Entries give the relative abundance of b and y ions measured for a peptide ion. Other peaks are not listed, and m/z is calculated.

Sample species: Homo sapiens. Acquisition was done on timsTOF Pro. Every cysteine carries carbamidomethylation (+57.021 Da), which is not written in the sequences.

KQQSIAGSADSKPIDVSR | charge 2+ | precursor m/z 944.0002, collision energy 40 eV
262.151 ... 100 y2; 361.219 ... 79 y3; 385.219 ... 12 b3; 585.336 ... 58 b5; 656.373 ... 36 b6; 686.383 ... 74 y6; 814.478 ... 18 y7; 901.510 ... 16 y8
986.490 ... 30 b10; 1016.537 ... 32 y9; 1231.628 ... 34 y12

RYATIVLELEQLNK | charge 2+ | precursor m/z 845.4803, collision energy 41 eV
261.156 ... 94 y2; 374.240 ... 12 y3; 492.257 ... 39 b4; 502.298 ... 100 y4; 605.341 ... 49 b5; 631.341 ... 32 y5; 704.409 ... 59 b6; 817.493 ... 81 b7
873.468 ... 91 y7; 946.536 ... 68 b8; 986.552 ... 49 y8; 1059.620 ... 25 b9; 1085.620 ... 49 y9; 1188.662 ... 60 b10; 1316.721 ... 52 b11

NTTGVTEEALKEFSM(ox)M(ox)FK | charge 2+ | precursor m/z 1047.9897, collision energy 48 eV
216.098 ... 50 b2; 294.181 ... 34 y2; 374.167 ... 54 b4; 441.217 ... 63 y3; 473.235 ... 55 b5; 574.283 ... 38 b6; 588.252 ... 35 y4; 675.284 ... 37 y5
822.352 ... 18 y6; 832.368 ... 8 b8; 903.405 ... 9 b9; 951.395 ... 40 y7; 1016.490 ... 100 b10; 1079.490 ... 27 y8; 1192.574 ... 50 y9; 1263.611 ... 40 y10
1273.627 ... 18 b12; 1392.654 ... 29 y11; 1420.695 ... 34 b13

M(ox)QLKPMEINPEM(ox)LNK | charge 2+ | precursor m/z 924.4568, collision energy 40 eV
261.156 ... 50 y2; 276.101 ... 76 b2; 389.185 ... 100 b3; 517.280 ... 14 b4; 521.275 ... 43 y4; 614.333 ... 66 b5; 650.318 ... 54 y5; 747.371 ... 16 y6
861.413 ... 13 y7; 874.416 ... 41 b7; 987.500 ... 14 b8; 1101.543 ... 83 b9; 1234.581 ... 30 y10; 1331.633 ... 26 y11

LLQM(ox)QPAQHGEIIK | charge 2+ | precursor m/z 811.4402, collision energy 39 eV
227.175 ... 38 b2; 260.197 ... 53 y2; 355.234 ... 45 b3; 373.281 ... 41 y3; 502.269 ... 53 b4; 502.324 ... 49 y4; 559.345 ... 93 y5; 630.328 ... 72 b5
696.404 ... 50 y6; 727.381 ... 15 b6; 798.418 ... 65 b7; 824.462 ... 53 y7; 895.500 ... 29 y8; 926.476 ... 9 b8; 992.552 ... 100 y9; 1063.535 ... 32 b9
1120.557 ... 9 b10; 1120.611 ... 21 y10; 1267.646 ... 15 y11; 1362.683 ... 23 b12; 1395.705 ... 34 y12

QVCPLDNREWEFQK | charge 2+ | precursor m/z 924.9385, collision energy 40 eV
275.171 ... 78 y2; 388.165 ... 86 b3; 422.240 ... 24 y3; 598.302 ... 36 b5; 713.329 ... 100 b6; 983.473 ... 76 b8; 1022.505 ... 41 y7; 1136.548 ... 19 y8
1461.712 ... 68 y11

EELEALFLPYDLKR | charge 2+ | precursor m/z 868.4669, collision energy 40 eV
259.092 ... 23 b2; 372.177 ... 29 b3; 416.298 ... 36 y3; 501.219 ... 44 b4; 531.325 ... 14 y4; 572.256 ... 23 b5; 685.340 ... 22 b6; 791.441 ... 100 y6
832.409 ... 50 b7; 904.525 ... 30 y7; 945.493 ... 17 b8; 1051.594 ... 35 y8; 1164.678 ... 28 y9; 1235.715 ... 13 y10; 1364.757 ... 5 y11; 1433.720 ... 16 b12

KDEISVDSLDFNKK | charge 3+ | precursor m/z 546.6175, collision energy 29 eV
244.129 ... 42 b2; 275.208 ... 48 y2; 326.177 ... 46 y5^2+; 373.172 ... 62 b3; 389.251 ... 19 y3; 426.235 ... 33 y7^2+; 437.711 ... 46 b8^2+; 486.256 ... 32 b4
536.319 ... 74 y4; 573.288 ... 53 b5; 576.798 ... 45 y10^2+; 633.340 ... 32 y11^2+; 651.346 ... 100 y5; 672.356 ... 16 b6; 746.370 ... 18 b13^2+; 764.430 ... 47 y6
787.383 ... 24 b7; 851.462 ... 55 y7; 874.415 ... 15 b8; 966.489 ... 41 y8; 1065.557 ... 15 y9; 1102.526 ... 17 b10; 1152.589 ... 21 y10

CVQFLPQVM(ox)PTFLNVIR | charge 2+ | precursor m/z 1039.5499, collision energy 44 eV
388.165 ... 100 b3; 501.314 ... 47 y4; 535.233 ... 73 b4; 648.317 ... 65 b5; 761.467 ... 35 y6; 873.429 ... 46 b7; 959.567 ... 19 y8; 972.497 ... 20 b8
1106.603 ... 40 y9; 1119.533 ... 17 b9; 1205.671 ... 19 y10; 1430.782 ... 9 y12; 1464.701 ... 9 b12

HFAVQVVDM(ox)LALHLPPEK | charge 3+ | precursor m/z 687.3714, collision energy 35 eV
285.135 ... 42 b2; 341.687 ... 40 b6^2+; 356.172 ... 23 b3; 373.208 ... 54 y3; 391.221 ... 41 b7^2+; 417.248 ... 11 y7^2+; 448.735 ... 25 b8^2+; 455.240 ... 31 b4
470.261 ... 100 y4; 509.308 ... 25 y9^2+; 522.253 ... 30 b9^2+; 582.826 ... 43 y10^2+; 583.299 ... 49 b5; 583.345 ... 28 y5; 614.313 ... 27 b11^2+; 640.339 ... 18 y11^2+
682.367 ... 15 b6; 689.874 ... 8 y12^2+; 720.404 ... 16 y6; 739.385 ... 21 b13^2+; 739.408 ... 17 y13^2+; 781.436 ... 12 b7; 795.927 ... 28 b14^2+; 833.488 ... 5 y7
844.453 ... 16 b15^2+; 852.971 ... 20 y15^2+; 888.490 ... 28 y16^2+; 896.462 ... 17 b8; 904.525 ... 15 y8; 957.501 ... 23 b17^2+; 962.024 ... 19 y17^2+; 1017.609 ... 4 y9
1043.498 ... 4 b9; 1164.645 ... 13 y10; 1279.672 ... 13 y11; 1340.703 ... 16 b12